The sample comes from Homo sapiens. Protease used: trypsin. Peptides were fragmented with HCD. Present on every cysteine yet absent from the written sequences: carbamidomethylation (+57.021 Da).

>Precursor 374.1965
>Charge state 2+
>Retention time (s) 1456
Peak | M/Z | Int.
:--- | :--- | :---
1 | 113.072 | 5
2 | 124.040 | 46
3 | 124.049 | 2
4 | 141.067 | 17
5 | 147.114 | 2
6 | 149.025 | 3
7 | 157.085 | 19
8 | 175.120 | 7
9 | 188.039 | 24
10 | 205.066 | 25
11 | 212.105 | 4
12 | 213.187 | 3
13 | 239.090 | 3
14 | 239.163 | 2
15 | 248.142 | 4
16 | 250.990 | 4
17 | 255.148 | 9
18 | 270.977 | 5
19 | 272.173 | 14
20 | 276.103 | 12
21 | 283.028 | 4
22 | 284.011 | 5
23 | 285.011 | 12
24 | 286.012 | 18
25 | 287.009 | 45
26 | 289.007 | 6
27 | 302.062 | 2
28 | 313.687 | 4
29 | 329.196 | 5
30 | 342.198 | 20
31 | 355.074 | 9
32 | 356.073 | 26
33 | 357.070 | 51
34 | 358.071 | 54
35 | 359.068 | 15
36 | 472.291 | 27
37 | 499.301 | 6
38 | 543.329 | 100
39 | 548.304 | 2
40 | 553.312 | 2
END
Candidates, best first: {"GM(ox)AVTPR": "95%"}
Formula: C30H54N10O10S; Calculated monoisotopic mass: 746.3745 Da; Precursor mass error: +5.3 ppm; Matched intensity: 38%; Bond coverage: 4 of 6; Taxon: Homo sapiens; Precursor neutral mass: 746.378 Da; Order not shown by the fragments: G1-M2, V4-T5
Fragment assignments: 141.067 -> b2-CH4SO | 175.120 -> y1 | 205.066 -> b2 | 212.105 -> b3-CH4SO | 255.148 -> y2-NH3 | 272.173 -> y2 | 276.103 -> b3 | 342.198 -> parent-CH4SO²⁺ | 472.291 -> y4 | 543.329 -> y5